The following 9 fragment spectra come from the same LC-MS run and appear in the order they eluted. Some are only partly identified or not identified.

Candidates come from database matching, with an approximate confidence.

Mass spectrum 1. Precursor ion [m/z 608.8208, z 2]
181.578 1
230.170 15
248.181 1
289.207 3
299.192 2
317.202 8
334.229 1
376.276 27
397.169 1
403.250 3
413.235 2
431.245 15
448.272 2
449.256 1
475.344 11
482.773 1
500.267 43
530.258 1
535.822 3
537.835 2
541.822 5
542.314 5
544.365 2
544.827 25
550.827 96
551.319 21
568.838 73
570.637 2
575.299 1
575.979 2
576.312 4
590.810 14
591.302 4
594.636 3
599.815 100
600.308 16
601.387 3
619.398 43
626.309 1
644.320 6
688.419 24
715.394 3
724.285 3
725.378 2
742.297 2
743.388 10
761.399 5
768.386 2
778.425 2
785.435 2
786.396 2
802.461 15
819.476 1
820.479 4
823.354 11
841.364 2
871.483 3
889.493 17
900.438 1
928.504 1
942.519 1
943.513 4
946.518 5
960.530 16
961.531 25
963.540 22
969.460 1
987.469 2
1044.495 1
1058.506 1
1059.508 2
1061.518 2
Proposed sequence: [+229.1629]-SNS[+79.9663]GSVK[+229.1629] - 98%
Interpreted peaks:
- cleaved tag, 230.17
- a1, 289.21
- b1, 317.20
- y1, 376.28
- a2, 403.25
- b2-H2O, 413.24
- b2, 431.25
- y2, 475.34
- b3-H3PO4, 500.27
- y3-H2O, 544.37
- parent-H2O 2+, 599.82
- parent-NH3 2+, 600.31
- y4-H2O, 601.39
- y4, 619.40
- b5-H3PO4, 644.32
- y5-H3PO4, 688.42
- b5-H2O, 724.29
- b5, 742.30
- b6-H3PO4, 743.39
- y5-H2O, 768.39
- y5, 786.40
- y6-H3PO4, 802.46
- b6-H2O, 823.35
- b6, 841.36
- y6, 900.44

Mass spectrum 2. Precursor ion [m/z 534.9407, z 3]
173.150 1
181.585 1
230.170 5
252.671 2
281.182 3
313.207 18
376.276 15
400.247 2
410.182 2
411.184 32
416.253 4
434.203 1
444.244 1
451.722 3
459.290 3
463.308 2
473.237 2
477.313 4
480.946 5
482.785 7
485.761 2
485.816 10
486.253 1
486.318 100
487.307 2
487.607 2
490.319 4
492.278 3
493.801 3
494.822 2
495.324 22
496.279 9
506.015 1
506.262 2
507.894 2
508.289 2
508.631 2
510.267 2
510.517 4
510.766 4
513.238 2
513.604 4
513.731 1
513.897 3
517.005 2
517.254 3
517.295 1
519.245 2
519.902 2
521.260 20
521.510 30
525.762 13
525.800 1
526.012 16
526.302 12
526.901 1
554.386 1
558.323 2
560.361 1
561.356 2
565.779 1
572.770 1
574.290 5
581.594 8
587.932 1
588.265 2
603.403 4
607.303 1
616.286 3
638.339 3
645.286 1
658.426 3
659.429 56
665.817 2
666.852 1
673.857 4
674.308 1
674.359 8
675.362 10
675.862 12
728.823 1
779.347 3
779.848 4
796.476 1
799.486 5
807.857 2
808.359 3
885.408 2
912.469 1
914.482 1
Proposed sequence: [+229.1629]-C[+57.0215]ES[+79.9663]GTRINK[+229.1629] - 90%
Interpreted peaks:
- cleaved tag, 230.17
- y1, 376.28
- b6-H3PO4 2+, 451.72
- y6 2+, 459.29
- y2, 490.32
- y7-H3PO4 2+, 493.80
- b2, 519.25
- y8-H3PO4 2+, 558.32
- b3-H3PO4, 588.27
- y3, 603.40
- b4-H3PO4, 645.29

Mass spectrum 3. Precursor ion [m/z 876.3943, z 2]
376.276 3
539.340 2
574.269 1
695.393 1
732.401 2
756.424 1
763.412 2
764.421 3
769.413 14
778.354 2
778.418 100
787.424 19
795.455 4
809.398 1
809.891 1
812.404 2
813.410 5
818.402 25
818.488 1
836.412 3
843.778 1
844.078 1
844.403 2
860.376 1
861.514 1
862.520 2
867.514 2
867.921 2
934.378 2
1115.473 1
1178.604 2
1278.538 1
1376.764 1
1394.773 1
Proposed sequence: [+229.1629]-YRNS[+79.9663]ES[+79.9663]SYK[+229.1629] - 45%; alternatively [+229.1629]-YRNS[+79.9663]ESS[+79.9663]YK[+229.1629] - 45%
The fragments leave the site open.
Interpreted peaks under the best match:
- y1, 376.28
- y2, 539.34
- y4-H3PO4, 695.39
- b4-H3PO4, 732.40
- b7-H3PO4, 1115.47
- b8-H3PO4, 1278.54

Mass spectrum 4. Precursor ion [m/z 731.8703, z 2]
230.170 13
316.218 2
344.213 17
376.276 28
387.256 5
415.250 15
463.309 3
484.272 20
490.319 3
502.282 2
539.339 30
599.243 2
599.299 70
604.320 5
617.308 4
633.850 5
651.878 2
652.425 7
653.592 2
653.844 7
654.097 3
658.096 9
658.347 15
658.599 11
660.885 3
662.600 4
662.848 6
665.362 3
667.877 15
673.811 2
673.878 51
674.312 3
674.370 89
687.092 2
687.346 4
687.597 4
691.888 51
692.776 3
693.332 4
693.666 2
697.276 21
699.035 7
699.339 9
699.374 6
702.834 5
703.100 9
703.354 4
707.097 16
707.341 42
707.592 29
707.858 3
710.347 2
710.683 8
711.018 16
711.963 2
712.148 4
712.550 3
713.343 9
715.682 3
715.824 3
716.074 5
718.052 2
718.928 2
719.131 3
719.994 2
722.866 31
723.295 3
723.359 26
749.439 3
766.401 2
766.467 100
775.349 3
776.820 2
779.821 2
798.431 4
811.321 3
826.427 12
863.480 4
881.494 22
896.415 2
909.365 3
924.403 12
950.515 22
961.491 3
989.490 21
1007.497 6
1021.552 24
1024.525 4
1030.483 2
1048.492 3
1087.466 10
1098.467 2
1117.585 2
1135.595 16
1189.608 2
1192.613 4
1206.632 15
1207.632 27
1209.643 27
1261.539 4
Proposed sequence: [+229.1629]-NAS[+79.9663]DNIYK[+229.1629] - 99%
Interpreted peaks:
- cleaved tag, 230.17
- a1, 316.22
- b1, 344.21
- y1, 376.28
- a2, 387.26
- b2, 415.25
- b3-H3PO4, 484.27
- y2, 539.34
- b4-H3PO4, 599.30
- y3, 652.43
- b4, 697.28
- b5-H3PO4, 713.34
- parent-H2O 2+, 722.87
- parent-NH3 2+, 723.36
- y4-NH3, 749.44
- y4, 766.47
- b5, 811.32
- b6-H3PO4, 826.43
- y5-H2O, 863.48
- y5, 881.49
- b6, 924.40
- y6-H3PO4, 950.52
- b7-H3PO4, 989.49
- y7-H3PO4, 1021.55
- y6-H2O, 1030.48
- y6, 1048.49
- b7, 1087.47

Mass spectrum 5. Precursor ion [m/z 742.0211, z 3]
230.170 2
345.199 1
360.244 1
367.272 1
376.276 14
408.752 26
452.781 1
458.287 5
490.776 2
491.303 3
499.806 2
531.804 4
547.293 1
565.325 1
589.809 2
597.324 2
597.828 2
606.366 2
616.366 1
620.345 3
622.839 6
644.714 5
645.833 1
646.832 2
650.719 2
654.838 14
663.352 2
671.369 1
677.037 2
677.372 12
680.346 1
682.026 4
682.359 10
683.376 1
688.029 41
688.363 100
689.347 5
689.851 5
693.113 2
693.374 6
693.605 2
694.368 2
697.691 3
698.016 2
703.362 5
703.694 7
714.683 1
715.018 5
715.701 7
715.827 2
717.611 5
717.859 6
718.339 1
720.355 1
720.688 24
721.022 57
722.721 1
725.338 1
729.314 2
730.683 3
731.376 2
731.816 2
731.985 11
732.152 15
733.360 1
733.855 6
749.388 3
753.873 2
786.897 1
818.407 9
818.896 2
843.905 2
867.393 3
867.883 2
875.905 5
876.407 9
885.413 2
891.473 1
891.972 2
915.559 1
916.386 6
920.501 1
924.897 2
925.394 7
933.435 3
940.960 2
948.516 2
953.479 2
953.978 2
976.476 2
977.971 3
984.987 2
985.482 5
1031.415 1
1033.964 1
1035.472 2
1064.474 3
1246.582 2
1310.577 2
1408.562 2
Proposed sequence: [+229.1629]-K[+229.1629]NDVM[+15.9949]MDS[+79.9663]EEDK[+229.1629] - 98%
Interpreted peaks:
- cleaved tag, 230.17
- y1, 376.28
- b3 2+, 408.75
- b4 2+, 458.29
- y2, 491.30
- b5 2+, 531.80
- b6 2+, 597.32
- b6 2+ 13C, 597.83
- y3, 620.35
- b7-H2O 2+, 645.83
- b7 2+, 654.84
- b8-H3PO4 2+, 689.35
- b8-H3PO4 2+ 13C, 689.85
- parent-CH4SO 3+, 720.69
- parent-CH4SO 3+ 13C, 721.02
- y4-H2O, 731.38
- y4, 749.39
- b9-H3PO4 2+, 753.87
- y5-H3PO4, 818.41
- b11-H3PO4 2+, 875.91
- b11-H3PO4 2+ 13C, 876.41
- b4, 915.56
- y5, 916.39
- b11 2+, 924.90
- y6-H3PO4, 933.44
- y6, 1031.42
- y7-H3PO4, 1064.47
- y9-H3PO4, 1310.58
- y9, 1408.56

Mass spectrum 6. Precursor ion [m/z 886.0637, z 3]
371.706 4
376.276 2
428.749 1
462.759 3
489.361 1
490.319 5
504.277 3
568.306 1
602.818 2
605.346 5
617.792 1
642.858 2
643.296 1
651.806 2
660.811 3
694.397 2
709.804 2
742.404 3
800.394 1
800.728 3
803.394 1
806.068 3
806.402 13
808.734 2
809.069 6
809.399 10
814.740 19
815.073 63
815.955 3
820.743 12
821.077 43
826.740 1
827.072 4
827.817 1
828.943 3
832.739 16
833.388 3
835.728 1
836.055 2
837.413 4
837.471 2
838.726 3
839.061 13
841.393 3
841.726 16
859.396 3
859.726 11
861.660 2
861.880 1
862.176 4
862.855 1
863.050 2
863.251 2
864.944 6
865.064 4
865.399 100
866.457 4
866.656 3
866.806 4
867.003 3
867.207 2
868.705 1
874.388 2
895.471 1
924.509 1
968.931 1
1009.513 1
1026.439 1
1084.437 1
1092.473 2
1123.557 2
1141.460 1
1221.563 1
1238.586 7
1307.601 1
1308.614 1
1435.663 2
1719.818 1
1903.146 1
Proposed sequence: [+229.1629]-YSLTSNNNDS[+79.9663]QTS[+79.9663]IHDNK[+229.1629] - 60%; alternatively [+229.1629]-YSLTSNNNDSQT[+79.9663]S[+79.9663]IHDNK[+229.1629] - 25%
The fragments leave the site open.
Interpreted peaks under the best match:
- y4 2+, 371.71
- y1, 376.28
- y6-H3PO4 2+, 462.76
- y2, 490.32
- y3, 605.35
- y8-NH3 2+, 617.79
- y9-H3PO4 2+, 660.81
- b4, 694.40
- y9 2+, 709.80
- y4, 742.40
- y5-H2O, 837.47
- b6, 895.47
- y6-H3PO4, 924.51
- b7, 1009.51
- b8, 1123.56
- b9-NH3, 1221.56
- b9, 1238.59
- b10-H3PO4, 1307.60
- b10-H3PO4 13C, 1308.61
- b11-H3PO4, 1435.66

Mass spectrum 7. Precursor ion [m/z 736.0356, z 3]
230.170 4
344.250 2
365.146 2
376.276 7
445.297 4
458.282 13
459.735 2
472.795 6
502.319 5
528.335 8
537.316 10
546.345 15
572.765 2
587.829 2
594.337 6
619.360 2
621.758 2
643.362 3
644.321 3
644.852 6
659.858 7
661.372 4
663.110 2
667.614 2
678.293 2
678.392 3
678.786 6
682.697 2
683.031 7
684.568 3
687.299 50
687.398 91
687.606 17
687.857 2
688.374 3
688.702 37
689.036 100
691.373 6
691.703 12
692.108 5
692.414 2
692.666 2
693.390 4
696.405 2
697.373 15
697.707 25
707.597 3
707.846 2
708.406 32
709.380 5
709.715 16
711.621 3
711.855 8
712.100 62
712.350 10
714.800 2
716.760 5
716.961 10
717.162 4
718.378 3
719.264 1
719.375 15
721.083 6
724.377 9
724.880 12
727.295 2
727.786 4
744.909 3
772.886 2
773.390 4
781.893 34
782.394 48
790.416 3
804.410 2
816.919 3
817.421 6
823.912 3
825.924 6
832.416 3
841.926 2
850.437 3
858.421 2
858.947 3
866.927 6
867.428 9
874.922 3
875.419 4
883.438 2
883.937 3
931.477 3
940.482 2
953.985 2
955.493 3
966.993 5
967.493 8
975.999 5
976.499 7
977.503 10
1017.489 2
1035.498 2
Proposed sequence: [+229.1629]-IDK[+229.1629]EENMEDTS[+79.9663]K[+229.1629] - 90%; alternatively [+229.1629]-IDK[+229.1629]EENMEDT[+79.9663]SK[+229.1629] - 5%
The fragments leave the site open.
Interpreted peaks under the best match:
- cleaved tag, 230.17
- y1, 376.28
- y2-H3PO4, 445.30
- b2, 458.28
- b4 2+, 472.80
- b5 2+, 537.32
- y3-H3PO4, 546.35
- b6 2+, 594.34
- y3, 644.32
- b7 2+, 659.86
- y4-H3PO4, 661.37
- b8 2+, 724.38
- b8 2+ 13C, 724.88
- b9-H2O 2+, 772.89
- b9 2+, 781.89
- b9 2+ 13C, 782.39
- y5-H3PO4, 790.42
- y10-H3PO4 2+, 825.92
- b10 2+, 832.42
- b11-H3PO4 2+, 866.93
- b11-H3PO4 2+ 13C, 867.43
- y11-H3PO4 2+, 883.44
- y11-H3PO4 2+ 13C, 883.94
- y7-H3PO4, 1035.50

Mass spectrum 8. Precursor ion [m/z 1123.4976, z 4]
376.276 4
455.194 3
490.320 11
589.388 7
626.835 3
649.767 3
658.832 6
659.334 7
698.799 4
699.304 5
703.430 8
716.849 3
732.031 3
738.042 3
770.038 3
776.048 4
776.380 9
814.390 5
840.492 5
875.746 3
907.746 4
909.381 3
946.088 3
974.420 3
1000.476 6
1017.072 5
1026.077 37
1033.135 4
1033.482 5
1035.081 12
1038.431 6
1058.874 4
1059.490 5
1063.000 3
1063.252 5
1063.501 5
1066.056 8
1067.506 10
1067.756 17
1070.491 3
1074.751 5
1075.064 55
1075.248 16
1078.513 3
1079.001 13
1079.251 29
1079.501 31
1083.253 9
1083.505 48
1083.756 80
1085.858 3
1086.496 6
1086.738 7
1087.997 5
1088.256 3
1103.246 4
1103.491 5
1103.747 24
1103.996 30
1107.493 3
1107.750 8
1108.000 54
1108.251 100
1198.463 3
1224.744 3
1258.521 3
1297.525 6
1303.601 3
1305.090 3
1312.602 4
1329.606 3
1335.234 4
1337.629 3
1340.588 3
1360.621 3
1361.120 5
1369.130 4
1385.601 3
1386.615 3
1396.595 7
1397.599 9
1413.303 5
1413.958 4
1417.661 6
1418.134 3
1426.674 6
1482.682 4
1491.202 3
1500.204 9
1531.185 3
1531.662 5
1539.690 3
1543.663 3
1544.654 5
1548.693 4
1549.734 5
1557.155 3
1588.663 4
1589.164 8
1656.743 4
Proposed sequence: [+229.1629]-DSM[+15.9949]SNEEC[+57.0215]VVFINNS[+79.9663]DDEK[+229.1629]YEDTNNM[+15.9949]HNVNK[+229.1629] - 75%; alternatively [+229.1629]-DSM[+15.9949]SNEEC[+57.0215]VVFINNSDDEK[+229.1629]Y[+79.9663]EDTNNM[+15.9949]HNVNK[+229.1629] - 5%; alternatively [+229.1629]-DSM[+15.9949]SNEEC[+57.0215]VVFINNSDDEK[+229.1629]YEDT[+79.9663]NNM[+15.9949]HNVNK[+229.1629] - 5%
The fragments leave the site open.
Interpreted peaks under the best match:
- y1, 376.28
- y2, 490.32
- y3, 589.39
- y9-CH4SO 2+, 626.84
- y9 2+, 658.83
- y9 2+ 13C, 659.33
- y4, 703.43
- y5, 840.49
- y18 3+, 907.75
- b6, 909.38
- b7, 1038.43
- parent-CH4SO 4+, 1107.49
- parent-CH4SO 4+ 13C, 1107.75
- b8, 1198.46
- b9, 1297.53
- y19-H3PO4 2+, 1369.13
- b10, 1396.60
- b10 13C, 1397.60
- y19 2+, 1418.13
- y21-NH3 2+, 1539.69
- b11, 1543.66
- b11 13C, 1544.65
- b12, 1656.74

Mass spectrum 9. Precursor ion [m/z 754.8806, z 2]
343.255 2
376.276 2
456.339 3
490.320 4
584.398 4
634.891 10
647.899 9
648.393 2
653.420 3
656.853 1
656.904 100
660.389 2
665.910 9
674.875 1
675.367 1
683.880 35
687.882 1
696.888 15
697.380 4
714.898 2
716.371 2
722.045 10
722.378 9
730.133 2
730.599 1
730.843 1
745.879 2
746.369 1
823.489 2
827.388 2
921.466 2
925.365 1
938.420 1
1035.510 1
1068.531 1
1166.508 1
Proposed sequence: [+229.1629]-ILQS[+79.9663]TS[+79.9663]NK[+229.1629] - 65%; alternatively [+229.1629]-ILQS[+79.9663]T[+79.9663]SNK[+229.1629] - 20%
The fragments leave the site open.
Interpreted peaks under the best match:
- b1, 343.26
- y1, 376.28
- b2, 456.34
- y2, 490.32
- b3, 584.40
- b4-H3PO4, 653.42
- y4-H3PO4, 660.39
- parent-H2O 2+, 745.88
- parent-NH3 2+, 746.37
- y5-H3PO4, 827.39
- b6-H3PO4, 921.47
- y5, 925.37
- b7-H3PO4, 1035.51
- y7-H3PO4, 1068.53
- y7, 1166.51

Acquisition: Taxonomy: Plasmodium falciparum 3D7. Recorded for this sample: strain: 3D7 DiCre PP7-HA:loxP; material: schizonts (saponin-lysed parasite pellet); medium: RPMI 1640 with Albumax II in human erythrocytes; extract: SMOAC phosphopeptide enrichment, basic reversed-phase fractionation; tmt channels: vehicle (DMSO) vs rapamycin-induced PP7 disruption, 5 each; fraction: fraction 4. Cleavage enzyme: trypsin. Peptides were fragmented with CID and the spectra were recorded on Orbitrap Eclipse.